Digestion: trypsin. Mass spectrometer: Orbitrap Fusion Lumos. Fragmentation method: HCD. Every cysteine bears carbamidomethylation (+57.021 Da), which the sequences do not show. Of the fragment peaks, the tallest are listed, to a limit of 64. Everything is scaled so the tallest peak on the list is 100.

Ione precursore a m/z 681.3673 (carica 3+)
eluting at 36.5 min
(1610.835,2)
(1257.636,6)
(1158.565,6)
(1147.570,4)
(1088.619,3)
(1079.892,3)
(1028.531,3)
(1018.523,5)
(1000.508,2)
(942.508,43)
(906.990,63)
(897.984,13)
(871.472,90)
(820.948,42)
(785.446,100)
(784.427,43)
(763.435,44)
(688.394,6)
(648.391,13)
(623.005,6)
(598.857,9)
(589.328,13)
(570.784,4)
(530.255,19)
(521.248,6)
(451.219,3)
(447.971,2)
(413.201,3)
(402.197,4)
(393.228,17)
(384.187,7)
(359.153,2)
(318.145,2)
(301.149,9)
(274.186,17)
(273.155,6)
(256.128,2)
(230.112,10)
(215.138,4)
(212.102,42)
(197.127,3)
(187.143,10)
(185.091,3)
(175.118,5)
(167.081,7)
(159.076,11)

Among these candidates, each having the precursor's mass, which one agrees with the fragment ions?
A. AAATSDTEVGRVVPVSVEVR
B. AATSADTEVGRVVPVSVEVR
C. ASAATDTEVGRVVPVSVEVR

ASAATDTEVGRVVPVSVEVR (C). b and y ion matches: 14 for A, 14 for B and 20 for C.

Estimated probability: 99%
Assigned peaks: 159.08 b2, 175.12 y1, 197.13 int. VP, 212.10 b3-H2O, 230.11 b3, 273.16 a4, 274.19 y2, 301.15 b4, 359.15 int. AATD, 384.19 b5-H2O, 393.23 y7++, 402.20 b5, 521.25 b11-H2O++, 530.26 b11++, 570.78 b12-H2O++, 589.33 y5, 598.86 y11++, 648.39 y12++, 688.39 y6, 763.44 y14++, 785.45 y7, 820.95 y15++, 871.47 y16++, 897.98 y17-H2O++, 906.99 y17++, 942.51 y18++, 1158.57 b12, 1257.64 b13